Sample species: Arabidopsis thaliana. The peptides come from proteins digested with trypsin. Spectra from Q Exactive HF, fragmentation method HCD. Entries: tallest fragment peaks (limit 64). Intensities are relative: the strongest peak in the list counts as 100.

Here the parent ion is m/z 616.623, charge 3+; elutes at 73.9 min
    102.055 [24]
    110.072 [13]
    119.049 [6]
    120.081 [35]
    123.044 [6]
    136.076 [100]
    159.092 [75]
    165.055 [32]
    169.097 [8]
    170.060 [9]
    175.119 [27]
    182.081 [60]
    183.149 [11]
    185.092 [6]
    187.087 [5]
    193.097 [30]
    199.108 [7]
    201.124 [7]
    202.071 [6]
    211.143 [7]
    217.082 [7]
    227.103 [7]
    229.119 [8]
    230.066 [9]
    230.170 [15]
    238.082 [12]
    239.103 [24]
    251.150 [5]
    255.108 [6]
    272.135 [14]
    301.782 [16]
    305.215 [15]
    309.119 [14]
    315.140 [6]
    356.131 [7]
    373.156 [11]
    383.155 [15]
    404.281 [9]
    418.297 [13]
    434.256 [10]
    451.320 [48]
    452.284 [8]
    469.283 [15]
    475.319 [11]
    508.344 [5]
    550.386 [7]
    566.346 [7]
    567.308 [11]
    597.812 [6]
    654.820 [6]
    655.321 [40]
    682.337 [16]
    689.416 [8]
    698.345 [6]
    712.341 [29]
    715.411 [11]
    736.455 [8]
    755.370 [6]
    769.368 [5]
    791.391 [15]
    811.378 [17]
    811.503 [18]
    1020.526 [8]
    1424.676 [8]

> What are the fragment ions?
182.081 y1 +Y
239.103 y2 +G
452.284 b1 +(+304.21)-F
567.308 b2 +D
682.337 b3 +D
811.378 b4 +E
597.812 b7^2 +IRN
655.321 b8^2 +D
712.341 b9^2 +N
102.055 E immonium
120.081 F immonium
136.076 Y immonium
159.092 W immonium
305.215 cleaved tag

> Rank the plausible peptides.
(+304.21)-FDDEIRNDNWGY
Match probability: 99%

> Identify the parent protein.
ATP synthase subunit d, mitochondrial (At3g52300, Q9FT52), residues 157 to 168.

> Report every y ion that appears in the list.
y1 and y2.

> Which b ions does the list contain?
b1, b2, b3, b4, b7, b8 and b9.